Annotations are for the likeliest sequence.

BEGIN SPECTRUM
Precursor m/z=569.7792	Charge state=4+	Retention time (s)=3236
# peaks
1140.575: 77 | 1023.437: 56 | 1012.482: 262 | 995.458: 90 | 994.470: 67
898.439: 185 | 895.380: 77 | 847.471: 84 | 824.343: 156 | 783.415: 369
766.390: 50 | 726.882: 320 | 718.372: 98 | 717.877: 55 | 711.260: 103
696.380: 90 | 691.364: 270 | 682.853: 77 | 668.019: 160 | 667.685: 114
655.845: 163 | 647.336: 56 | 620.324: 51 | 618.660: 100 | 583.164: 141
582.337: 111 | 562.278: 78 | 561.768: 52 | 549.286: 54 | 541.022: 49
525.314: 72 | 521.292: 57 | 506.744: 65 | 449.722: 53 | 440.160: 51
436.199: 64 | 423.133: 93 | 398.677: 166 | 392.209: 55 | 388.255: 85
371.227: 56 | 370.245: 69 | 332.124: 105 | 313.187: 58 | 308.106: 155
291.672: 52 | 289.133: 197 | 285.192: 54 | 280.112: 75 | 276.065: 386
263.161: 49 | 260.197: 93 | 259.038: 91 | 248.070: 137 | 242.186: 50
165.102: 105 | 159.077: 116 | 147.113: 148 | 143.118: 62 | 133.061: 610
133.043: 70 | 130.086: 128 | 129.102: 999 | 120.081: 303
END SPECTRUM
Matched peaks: {"147.113": "y1 +K", "260.197": "y2 +L", "388.255": "y3 +Q", "525.314": "y4 +H", "263.161": "y4++", "582.337": "y5 +G", "291.672": "y5++", "696.380": "y6 +N", "783.415": "y7 +S", "392.209": "y7++", "898.439": "y8 +N[Deamidated]", "449.722": "y8++", "1012.482": "y9 +N", "506.744": "y9++", "1140.575": "y10 +K", "655.845": "y12++ +GI", "691.364": "y13++ +A", "726.882": "y14++ +A", "847.471": "y16++ +KI", "618.660": "y17+++ +C[Carbamidomethyl]", "667.685": "y18+++ +F", "541.022": "y19++++ +C[Carbamidomethyl]", "276.065": "b2 +DC[Carbamidomethyl]", "423.133": "b3 +F", "583.164": "b4 +C[Carbamidomethyl]", "711.260": "b5 +K", "824.343": "b6 +I", "895.380": "b7 +A", "1023.437": "b9 +AG", "129.102": "y1-H2O", "130.086": "y1-NH3", "242.186": "y2-H2O", "370.245": "y3-H2O", "371.227": "y3-NH3", "766.390": "y7-NH3", "994.470": "y9-H2O", "995.458": "y9-NH3", "562.278": "y10-NH3++", "647.336": "y12-NH3++", "682.853": "y13-NH3++", "717.877": "y14-H2O++", "718.372": "y14-NH3++", "248.070": "a2", "280.112": "internal C[Carbamidomethyl]F-CO", "289.133": "internal C[Carbamidomethyl]K", "308.106": "internal C[Carbamidomethyl]F", "313.187": "internal IAAG", "436.199": "internal FC[Carbamidomethyl]K", "549.286": "internal FC[Carbamidomethyl]KI", "120.081": "imm. F", "133.043": "imm. C(cam)", "668.019": "y18+++ iso1"}
Possible peptides:
1) DC[Carbamidomethyl]FC[Carbamidomethyl]KIAAGIKNN[Deamidated]SNGHQLK, probability 95%
Calculated mass: 2275.0838 Da
Intensity explained: 82%
Cleavages seen: 19 of 19
Precursor neutral mass: 2275.088 Da
Order not shown by the fragments: none

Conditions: Proteins were digested with Asp-N. Peptides were fragmented with HCD and the spectra were recorded on Orbitrap Exploris 480.